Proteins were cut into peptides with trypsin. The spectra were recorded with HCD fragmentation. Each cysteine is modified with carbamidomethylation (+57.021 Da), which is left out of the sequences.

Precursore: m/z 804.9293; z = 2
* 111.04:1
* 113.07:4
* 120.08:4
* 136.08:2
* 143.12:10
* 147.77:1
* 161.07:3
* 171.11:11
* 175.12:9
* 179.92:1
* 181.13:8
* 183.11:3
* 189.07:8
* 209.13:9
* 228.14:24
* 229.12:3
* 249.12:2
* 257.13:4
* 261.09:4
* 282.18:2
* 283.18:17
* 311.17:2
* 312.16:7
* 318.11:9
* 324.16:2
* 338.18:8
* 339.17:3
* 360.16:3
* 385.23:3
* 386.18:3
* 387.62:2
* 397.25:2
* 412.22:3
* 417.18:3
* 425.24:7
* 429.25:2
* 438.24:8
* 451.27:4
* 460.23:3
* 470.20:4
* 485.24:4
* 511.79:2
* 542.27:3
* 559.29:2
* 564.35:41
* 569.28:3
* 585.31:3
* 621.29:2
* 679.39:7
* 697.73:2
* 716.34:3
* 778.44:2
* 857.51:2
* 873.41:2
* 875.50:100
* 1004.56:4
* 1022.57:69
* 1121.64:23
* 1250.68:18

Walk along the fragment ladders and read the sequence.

Converting the precursor at m/z 804.9293 (2+) to neutral mass gives 1607.844 Da.

y ions, from the C-terminus, starting at water plus a proton (19.018):
y1 175.12: +156.10 = R
y2 338.18: +163.06 = Y
y3 451.27: +113.09 = L/I
y4 564.35: +113.08 = L/I
y5 679.39: +115.04 = D
y6 778.44: +99.05 = V
y7 875.50: +97.06 = P
y8 1022.57: +147.07 = F
y9 1121.64: +99.07 = V
y10 1250.68: +129.04 = E
Step from the final y ion to the whole peptide (MH+): 358.17 = an unread stretch

b ladder, read from the N-terminal end, beginning with a proton (1.007):
b2 171.11: +170.10 = a gap, perhaps A + V, or G + L/I
b3 228.14: +57.03 = G

b 228.14 plus y 1250.68 differs from the neutral mass plus two protons by 131.04 = M

Result: (170.10 Da)GMEVFPVDLLYR, incomplete where a mass is shown. L = Leu or Ile.

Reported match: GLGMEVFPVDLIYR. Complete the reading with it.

Gap 170.10 -> GL (170.106)
Peptide mass: 1607.838 Da (calculated).

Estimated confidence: firm
Assignments: immonium F 120.08, immonium Y 136.08, a(2) 143.12, internal GM-CO 161.07, b(2) 171.11, y(1) 175.12, internal GM 189.07, b(3) 228.14, internal EV 229.12, internal ME 261.09, internal PVD 312.16, internal GME 318.11, y(2) 338.18, internal GMEV 417.18, internal PVDL 425.24, y(3) 451.27, b(5)-H2O 470.20, y(8)++ 511.79, y(4) 564.35, b(6)-H2O 569.28, y(5) 679.39, b(7)-H2O 716.34, y(6) 778.44, y(7) 875.50, y(8)-H2O 1004.56, y(8) 1022.57, y(9) 1121.64, y(10) 1250.68